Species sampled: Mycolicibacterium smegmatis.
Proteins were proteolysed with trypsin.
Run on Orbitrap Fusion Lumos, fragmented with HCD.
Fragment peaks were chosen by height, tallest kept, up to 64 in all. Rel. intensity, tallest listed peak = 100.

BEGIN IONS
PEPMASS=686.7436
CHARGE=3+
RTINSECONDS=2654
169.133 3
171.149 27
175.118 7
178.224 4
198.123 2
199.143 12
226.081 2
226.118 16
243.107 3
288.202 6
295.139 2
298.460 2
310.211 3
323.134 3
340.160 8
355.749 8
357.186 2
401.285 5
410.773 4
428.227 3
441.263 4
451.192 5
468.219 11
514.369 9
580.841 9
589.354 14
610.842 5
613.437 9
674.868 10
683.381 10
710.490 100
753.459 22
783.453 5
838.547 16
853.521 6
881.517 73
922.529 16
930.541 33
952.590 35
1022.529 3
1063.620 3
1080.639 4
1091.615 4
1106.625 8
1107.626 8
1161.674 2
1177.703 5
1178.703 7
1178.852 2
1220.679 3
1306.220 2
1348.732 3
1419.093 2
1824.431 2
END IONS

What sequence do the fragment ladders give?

The precursor is at m/z 686.7436, its charge is 3+, and its neutral mass is 2057.209 Da.

y series, read from the C-terminus, beginning at water plus a proton (19.018):
y1 175.118: +156.100 = R
y2 288.202: +113.084 = L/I
y3 401.285: +113.083 = L/I
y4 514.369: +113.084 = L/I
y5 613.437: +99.068 = V
y6 710.490: +97.053 = P
y7 838.547: +128.057 = Q
y8 952.590: +114.043 = N
y9 1080.639: +128.049 = Q
y10 1177.703: +97.064 = P
End of the y ladder to MH+: 880.51 = a stretch that the mass alone does not identify

Start at 1.007 (a proton) and follow the b series from the N-terminus:
b2 199.143: +198.136 = perhaps V + V
b 753.459: +554.316 = a stretch that the mass alone does not identify
b 881.517: +128.058 = Q
b 1106.625: +225.108 = a gap that may be P + Q (this step gives no order)
b 1220.679: +114.054 = N
b 1348.732: +128.053 = Q

From these steps alone: [198.136 Da][554.316 Da]QPQNQPVLLLR. L is written for L/I.

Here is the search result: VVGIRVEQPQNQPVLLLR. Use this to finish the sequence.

VV accounts for the 198.136 gap (calc. 198.137).
GIRVE accounts for the 554.316 gap (calc. 554.318).
Whole peptide: calculated 2057.211 Da, measured 2057.209.

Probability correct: 0.99
Ions assigned:
ion	m/z
a2	171.149
y1	175.118
internal-QP-CO	198.123
b2	199.143
internal-QP	226.118
internal-QN	243.107
y2	288.202
internal-PVL	310.211
internal-PQN	340.160
y6^2	355.749
y3	401.285
b8^2	441.263
internal-QPQN	468.219
y4	514.369
y10-NH3^2	580.841
y10^2	589.354
b11^2	610.842
y5	613.437
b12^2	674.868
y6	710.490
b7	753.459
y7	838.547
a8	853.521
b8	881.517
y16^2	930.541
y8	952.590
y9-NH3	1063.620
y9	1080.639
b10	1106.625
b10 M+1	1107.626
y10	1177.703
y10 M+1	1178.703
b11	1220.679
b12	1348.732